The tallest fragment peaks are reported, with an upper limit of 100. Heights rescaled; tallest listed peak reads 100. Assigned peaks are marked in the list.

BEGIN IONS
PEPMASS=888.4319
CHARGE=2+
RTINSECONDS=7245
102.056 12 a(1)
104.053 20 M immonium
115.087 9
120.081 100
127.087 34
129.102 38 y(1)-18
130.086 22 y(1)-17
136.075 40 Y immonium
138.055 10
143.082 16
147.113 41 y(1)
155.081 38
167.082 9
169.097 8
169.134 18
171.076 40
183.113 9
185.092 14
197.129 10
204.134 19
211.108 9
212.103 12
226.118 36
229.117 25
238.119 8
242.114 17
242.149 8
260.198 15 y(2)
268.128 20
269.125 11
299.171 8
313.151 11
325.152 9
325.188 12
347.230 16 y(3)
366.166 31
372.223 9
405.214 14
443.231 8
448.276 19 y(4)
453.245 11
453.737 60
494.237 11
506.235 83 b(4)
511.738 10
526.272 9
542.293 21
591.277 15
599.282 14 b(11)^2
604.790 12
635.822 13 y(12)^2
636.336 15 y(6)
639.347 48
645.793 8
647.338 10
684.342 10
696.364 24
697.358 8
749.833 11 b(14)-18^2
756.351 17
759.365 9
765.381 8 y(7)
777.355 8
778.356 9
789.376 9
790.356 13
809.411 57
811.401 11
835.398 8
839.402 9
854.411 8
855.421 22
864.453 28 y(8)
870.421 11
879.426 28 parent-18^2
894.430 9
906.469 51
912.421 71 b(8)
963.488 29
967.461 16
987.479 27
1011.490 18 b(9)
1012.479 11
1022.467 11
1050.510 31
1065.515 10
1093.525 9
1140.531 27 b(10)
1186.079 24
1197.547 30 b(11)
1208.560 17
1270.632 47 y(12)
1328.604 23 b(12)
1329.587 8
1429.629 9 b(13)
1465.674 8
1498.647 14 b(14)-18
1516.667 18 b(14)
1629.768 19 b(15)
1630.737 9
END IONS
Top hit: [Acetyl]-SYGRPPPDVEGMTSLK - firm, 99%
Modifications: acetylation on the N-terminus
Molecular formula: C77H122N20O26S
Theoretical neutral mass: 1774.8560 Da
Share of listed intensity explained: 35%
Cleavages seen: 9 of 15
Protein match: Serine/arginine-rich splicing factor 2 (SRSF2, Q01130)
Location: 2-17
Observed mass: 1774.849 Da
Order not fixed by the main ion series: S1-R4, P5-D8

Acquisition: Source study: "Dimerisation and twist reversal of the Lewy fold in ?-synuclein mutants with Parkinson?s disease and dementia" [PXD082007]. Sample organism: Homo sapiens. Conditions of this sample: material: brain; extract: sarkosyl-insoluble fraction; method: label-free LC-MS/MS, Q Exactive Plus. The digesting enzyme was trypsin. The fragments were produced by HCD.